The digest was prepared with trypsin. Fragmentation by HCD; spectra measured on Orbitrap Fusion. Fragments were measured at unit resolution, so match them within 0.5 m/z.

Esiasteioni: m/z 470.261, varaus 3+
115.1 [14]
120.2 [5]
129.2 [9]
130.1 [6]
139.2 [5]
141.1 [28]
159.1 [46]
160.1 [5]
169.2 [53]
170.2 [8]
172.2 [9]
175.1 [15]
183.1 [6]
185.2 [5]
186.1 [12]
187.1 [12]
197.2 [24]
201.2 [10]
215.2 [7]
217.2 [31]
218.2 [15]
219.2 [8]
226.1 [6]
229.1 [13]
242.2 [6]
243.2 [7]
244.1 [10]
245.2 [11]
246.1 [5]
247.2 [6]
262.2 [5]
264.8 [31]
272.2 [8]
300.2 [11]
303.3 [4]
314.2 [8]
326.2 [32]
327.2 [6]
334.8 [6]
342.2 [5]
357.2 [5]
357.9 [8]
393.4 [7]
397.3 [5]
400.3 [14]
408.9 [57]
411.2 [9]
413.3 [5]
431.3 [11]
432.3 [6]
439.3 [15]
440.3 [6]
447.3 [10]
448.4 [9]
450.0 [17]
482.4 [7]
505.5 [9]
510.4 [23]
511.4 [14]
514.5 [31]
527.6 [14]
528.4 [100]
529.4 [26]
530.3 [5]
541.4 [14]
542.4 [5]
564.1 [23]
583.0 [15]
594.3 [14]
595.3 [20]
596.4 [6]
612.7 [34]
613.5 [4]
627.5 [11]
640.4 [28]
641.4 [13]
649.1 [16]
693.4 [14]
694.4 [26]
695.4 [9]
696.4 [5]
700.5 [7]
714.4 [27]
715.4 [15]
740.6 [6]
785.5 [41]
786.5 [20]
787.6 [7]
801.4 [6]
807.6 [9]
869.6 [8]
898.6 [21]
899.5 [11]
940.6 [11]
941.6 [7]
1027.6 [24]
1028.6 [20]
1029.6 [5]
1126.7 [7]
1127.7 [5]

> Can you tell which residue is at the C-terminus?
Arginine [R].

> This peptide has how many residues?
Residue count: 13.

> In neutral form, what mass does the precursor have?
Computed: 1407.761 Da. Method: (m/z − 1.00728) × 3.

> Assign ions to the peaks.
{"y1": 175.1, "y2": 303.3, "y3": 431.3, "y4": 528.4, "y4^2+": 264.8, "y5": 714.4, "y5^2+": 357.9, "y6": 785.5, "y6^2+": 393.4, "y7": 898.6, "y7^2+": 450.0, "y8": 1027.6, "y8^2+": 514.5, "y9": 1126.7, "y9^2+": 564.1, "y10^2+": 612.7, "y10^3+": 408.9, "b2": 115.1, "b3": 186.1, "y3-H2O": 413.3, "y4-H2O": 510.4, "b6-H2O^2+": 247.2, "imm. W": 159.1, "y4 iso1": 529.4, "y5 iso1": 715.4, "y6 iso1": 786.5, "y7 iso1": 899.5, "y8 iso1": 1028.6, "y9 iso1": 1127.7}

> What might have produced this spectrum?
* GGAPVEIAWPQKR, probability 0.99